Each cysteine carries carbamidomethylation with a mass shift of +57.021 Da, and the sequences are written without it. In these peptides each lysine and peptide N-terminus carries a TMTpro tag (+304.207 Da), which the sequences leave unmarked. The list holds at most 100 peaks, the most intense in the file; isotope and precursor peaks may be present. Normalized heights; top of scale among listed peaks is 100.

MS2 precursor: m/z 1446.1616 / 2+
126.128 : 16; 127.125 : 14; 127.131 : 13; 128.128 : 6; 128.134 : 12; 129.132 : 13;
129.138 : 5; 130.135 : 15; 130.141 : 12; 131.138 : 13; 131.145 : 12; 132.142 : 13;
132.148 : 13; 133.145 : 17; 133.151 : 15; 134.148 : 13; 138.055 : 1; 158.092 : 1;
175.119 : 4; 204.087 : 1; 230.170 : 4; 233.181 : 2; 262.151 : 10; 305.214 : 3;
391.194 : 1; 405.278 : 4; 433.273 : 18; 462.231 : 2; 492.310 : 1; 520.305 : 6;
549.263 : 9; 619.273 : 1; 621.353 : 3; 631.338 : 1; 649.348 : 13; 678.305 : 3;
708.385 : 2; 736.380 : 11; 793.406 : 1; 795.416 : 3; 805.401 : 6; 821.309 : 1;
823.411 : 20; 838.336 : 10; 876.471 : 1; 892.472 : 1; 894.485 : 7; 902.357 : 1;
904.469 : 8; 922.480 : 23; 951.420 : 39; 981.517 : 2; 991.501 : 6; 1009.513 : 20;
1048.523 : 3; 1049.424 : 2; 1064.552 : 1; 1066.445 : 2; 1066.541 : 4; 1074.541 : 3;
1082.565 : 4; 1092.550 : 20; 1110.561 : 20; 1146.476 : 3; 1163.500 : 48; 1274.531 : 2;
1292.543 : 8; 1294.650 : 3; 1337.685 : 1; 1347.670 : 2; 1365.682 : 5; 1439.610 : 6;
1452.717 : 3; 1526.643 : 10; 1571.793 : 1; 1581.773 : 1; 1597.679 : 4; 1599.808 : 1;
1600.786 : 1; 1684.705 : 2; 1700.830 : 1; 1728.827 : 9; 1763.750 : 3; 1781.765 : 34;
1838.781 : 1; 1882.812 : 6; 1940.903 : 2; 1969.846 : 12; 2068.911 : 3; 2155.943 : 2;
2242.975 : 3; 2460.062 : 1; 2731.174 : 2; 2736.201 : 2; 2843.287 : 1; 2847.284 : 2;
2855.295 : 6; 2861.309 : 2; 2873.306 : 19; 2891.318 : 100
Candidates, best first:
1. QSESSVSTPSASFEPDICESAESR, very high, 99%
PTMs: only the fixed ones
Calculated mass: 2890.3099 Da
Precursor mass error: -0.4 ppm
Bond coverage: 23 of 23
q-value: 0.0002
Source protein: UBX domain-containing protein 4 (Ubxn4, Q5HZY0)
Position in protein: 126-149
Organism: Rattus norvegicus
Fragment assignments: 126.13: reporter ion, 127.13: reporter ion, 127.13: reporter ion, 128.13: reporter ion, 128.13: reporter ion, 129.13: reporter ion, 129.14: reporter ion, 130.14: reporter ion, 130.14: reporter ion, 131.14: reporter ion, 131.15: reporter ion, 132.14: reporter ion, 132.15: reporter ion, 133.15: reporter ion, 133.15: reporter ion, 134.15: reporter ion, 158.09: y1-NH3, 175.12: y1, 262.15: y2, 305.21: whole tag, 391.19: y3, 405.28: a1, 433.27: b1, 462.23: y4, 492.31: a2, 520.31: b2, 549.26: y5, 619.27: int. PSASFE, 621.35: a3, 631.34: b3-H2O, 649.35: b3, 678.31: y6, 708.39: a4, 736.38: b4, 795.42: a5, 805.40: b5-H2O, 821.31: y7-NH3, 823.41: b5, 838.34: y7, 894.49: a6, 904.47: b6-H2O, 922.48: b6, 951.42: y8, 981.52: a7, 991.50: b7-H2O, 1009.51: b7, 1049.42: y9-NH3, 1066.45: y9, 1082.57: a8, 1092.55: b8-H2O, 1110.56: b8, 1146.48: y10-NH3, 1163.50: y10, 1274.53: y11-H2O, 1292.54: y11, 1294.65: b10, 1337.69: a11, 1347.67: b11-H2O, 1365.68: b11, 1439.61: y12, 1452.72: b12, 1526.64: y13, 1581.77: b13-H2O, 1597.68: y14, 1684.71: y15, 1700.83: a14, 1728.83: b14, 1763.75: y16-H2O, 1781.77: y16, 1882.81: y17, 1940.90: b16, 1969.85: y18, 2068.91: y19, 2155.94: y20, 2242.98: y21, 2891.32: p

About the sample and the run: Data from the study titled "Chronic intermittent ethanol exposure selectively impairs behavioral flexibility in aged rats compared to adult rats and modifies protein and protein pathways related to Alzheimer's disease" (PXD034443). Sample source (organism): Rattus norvegicus. Sample details: material: hippocampus; time: young adult (8 weeks old at start); tmt mix: ethanol gavage and water gavage rats; fraction: 5. Proteins were digested with trypsin. The instrument was Q Exactive HF.